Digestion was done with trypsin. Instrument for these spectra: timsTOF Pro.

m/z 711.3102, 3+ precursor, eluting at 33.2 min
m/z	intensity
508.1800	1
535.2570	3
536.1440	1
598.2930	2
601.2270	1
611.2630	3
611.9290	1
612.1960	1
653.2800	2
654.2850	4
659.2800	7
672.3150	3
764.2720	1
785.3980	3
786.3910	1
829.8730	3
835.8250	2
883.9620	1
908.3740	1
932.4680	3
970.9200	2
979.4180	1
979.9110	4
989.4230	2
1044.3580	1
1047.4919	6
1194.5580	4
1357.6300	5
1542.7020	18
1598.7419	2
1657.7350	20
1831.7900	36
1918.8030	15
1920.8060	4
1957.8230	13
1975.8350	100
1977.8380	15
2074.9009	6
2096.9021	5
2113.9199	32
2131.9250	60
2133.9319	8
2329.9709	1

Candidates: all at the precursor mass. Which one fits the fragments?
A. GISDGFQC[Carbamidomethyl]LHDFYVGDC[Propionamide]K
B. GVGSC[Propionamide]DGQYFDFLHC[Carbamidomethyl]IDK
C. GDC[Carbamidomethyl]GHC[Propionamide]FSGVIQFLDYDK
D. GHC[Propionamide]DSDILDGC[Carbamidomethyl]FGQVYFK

Answer: B

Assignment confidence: fairly confident, 85%
Peak assignments:
- y_4, 535.26
- y_5 +H, 672.32
- y_6 +L, 785.40
- y_7 +F, 932.47
- y_8 +D, 1047.49
- y_9 +F, 1194.56
- y_10 +Y, 1357.63
- y_12 +GQ, 1542.70
- y_13 +D, 1657.74
- y_14 +C[Propionamide], 1831.79
- y_15 +S, 1918.80
- y_16 +G, 1975.84
- y_16(3+), 659.28
- y_17 +V, 2074.90
- y_16-H2O, 1957.82
- y_16-H2O(2+), 979.42
- y_16-NH3(2+), 979.91
- precursor, 2131.93